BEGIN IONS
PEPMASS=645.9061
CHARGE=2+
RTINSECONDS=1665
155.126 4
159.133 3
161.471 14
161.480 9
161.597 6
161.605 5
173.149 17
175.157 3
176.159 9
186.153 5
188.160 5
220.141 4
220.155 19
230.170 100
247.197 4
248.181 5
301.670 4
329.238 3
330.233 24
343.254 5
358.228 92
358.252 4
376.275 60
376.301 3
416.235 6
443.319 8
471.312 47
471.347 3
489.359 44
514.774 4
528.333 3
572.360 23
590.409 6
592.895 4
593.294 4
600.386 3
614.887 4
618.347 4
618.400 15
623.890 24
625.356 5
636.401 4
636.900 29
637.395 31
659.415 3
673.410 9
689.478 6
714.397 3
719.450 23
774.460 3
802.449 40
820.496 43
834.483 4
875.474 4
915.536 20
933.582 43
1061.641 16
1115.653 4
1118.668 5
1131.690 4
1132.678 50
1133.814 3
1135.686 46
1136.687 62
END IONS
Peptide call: [+229.1629]-QLTTEIK[+229.1629], 99%
PTMs: a TMT 6/10/11-plex tag on the N-terminus and a TMT 6/10/11-plex tag on K7
Formula: C52[13C]8H105N11[15N]2O17
Theoretical neutral mass: 1289.7960 Da
Mass error: +1.2 ppm
Matched intensity: 61%
Bonds covered: 6 of 6
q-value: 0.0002
Protein's organism: Oceanidesulfovibrio marinus
Observed mass: 1289.798 Da
Residues whose order the peaks leave open: none
Peaks accounted for: 230.17: whole tag; 358.23: b1; 376.28: y1; 471.31: b2; 489.36: y2; 933.58: y6; 820.50: y5; 802.45: b5; 637.40: prec-17^2; 636.90: prec-18^2; 330.23: a1; 719.45: y4; 572.36: b3; 915.54: b6; 618.40: y3; 673.41: b4; 443.32: a2; 471.35: y2-18; 774.46: a5; 600.39: y3-18

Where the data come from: The sample material stems from Oceanidesulfovibrio marinus. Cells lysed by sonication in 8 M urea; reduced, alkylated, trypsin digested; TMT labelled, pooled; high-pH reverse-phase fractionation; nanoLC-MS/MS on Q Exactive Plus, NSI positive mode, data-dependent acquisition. Recorded for this sample: run type: fraction series; strain: CS1; material: cells. The sample was digested using trypsin. How were the spectra acquired? On Q Exactive Plus, using HCD.